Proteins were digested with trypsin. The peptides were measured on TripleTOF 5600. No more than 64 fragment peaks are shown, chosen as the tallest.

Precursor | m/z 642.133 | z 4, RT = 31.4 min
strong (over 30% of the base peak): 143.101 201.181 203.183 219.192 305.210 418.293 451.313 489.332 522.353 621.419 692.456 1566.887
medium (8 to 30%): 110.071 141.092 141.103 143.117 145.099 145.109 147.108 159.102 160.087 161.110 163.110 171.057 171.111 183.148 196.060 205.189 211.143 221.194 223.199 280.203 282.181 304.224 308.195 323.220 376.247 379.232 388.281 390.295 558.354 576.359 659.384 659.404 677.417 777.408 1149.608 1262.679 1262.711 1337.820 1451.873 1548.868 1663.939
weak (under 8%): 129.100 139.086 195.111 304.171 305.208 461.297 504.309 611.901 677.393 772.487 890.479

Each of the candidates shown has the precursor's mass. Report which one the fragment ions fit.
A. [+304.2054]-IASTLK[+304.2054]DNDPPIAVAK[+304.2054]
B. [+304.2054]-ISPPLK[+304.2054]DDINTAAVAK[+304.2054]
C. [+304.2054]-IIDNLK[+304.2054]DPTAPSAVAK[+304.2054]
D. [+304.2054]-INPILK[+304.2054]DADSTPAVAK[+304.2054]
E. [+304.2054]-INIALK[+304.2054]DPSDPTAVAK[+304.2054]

It's A: [+304.2054]-IASTLK[+304.2054]DNDPPIAVAK[+304.2054]. The b and y ion matches total 13 for A, 5 for B, 5 for C, 5 for D and 5 for E.

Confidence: strong
Identified fragments:
ion	m/z
y1	451.313
y2	522.353
y3	621.419
y4	692.456
b1	418.293
b2	489.332
b3	576.359
b4	677.417
b6++	611.901
b7	1337.820
b8	1451.873
b9	1566.887
b10	1663.939
b3-H2O	558.354
b4-H2O	659.404
b5-H2O	772.487
b9-H2O	1548.868
AV-CO internal	143.117
AV internal	171.111
PI-CO internal	183.148
PP internal	195.111
PI internal	211.143
PIA internal	282.181
PPI internal	308.195
PPIA internal	379.232
intact tag	305.210